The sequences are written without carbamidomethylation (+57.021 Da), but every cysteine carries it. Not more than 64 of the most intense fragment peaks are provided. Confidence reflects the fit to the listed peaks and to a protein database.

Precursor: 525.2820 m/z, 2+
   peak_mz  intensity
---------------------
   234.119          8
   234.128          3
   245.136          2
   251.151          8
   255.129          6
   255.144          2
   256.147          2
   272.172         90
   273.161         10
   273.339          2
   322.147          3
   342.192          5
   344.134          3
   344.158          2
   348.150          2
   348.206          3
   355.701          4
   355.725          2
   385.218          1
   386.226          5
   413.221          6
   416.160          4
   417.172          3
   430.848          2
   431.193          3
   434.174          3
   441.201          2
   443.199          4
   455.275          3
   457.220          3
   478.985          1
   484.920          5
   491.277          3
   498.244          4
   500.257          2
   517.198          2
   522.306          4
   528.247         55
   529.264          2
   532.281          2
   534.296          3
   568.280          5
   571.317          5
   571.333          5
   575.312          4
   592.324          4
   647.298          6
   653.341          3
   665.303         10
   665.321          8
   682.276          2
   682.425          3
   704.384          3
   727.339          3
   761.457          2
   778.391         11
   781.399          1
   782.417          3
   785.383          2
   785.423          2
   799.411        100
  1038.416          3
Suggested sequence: IHPMLADPR (0.99)
Elemental formula: C46H76N14O12S
Precursor error: +0.6 ppm
Matched intensity: 63%
Protein: DegQ-family trypsin-like serine prototease (CCNA_00738, A0A0H3C5F5)
Location: 77-85
Taxon: Caulobacter vibrioides
Ions assigned:
| m/z | ion |
|---|---|
| 251.151 | b2+ |
| 255.144 | y2-NH3+ |
| 272.172 | y2+ |
| 348.206 | b3+ |
| 413.221 | internal PMLA |
| 431.193 | internal MLAD |
| 441.201 | y4-NH3+ |
| 528.247 | internal PMLAD |
| 571.317 | y5+ |
| 592.324 | b5+ |
| 778.391 | b7+ |
| 781.399 | y7-H2O+ |
| 799.411 | y7+ |

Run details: The origin of the sample is Caulobacter vibrioides NA1000. Recorded for this sample: strain: NA1000; material: whole cells. Proteins were digested with trypsin. Data acquired on timsTOF Pro.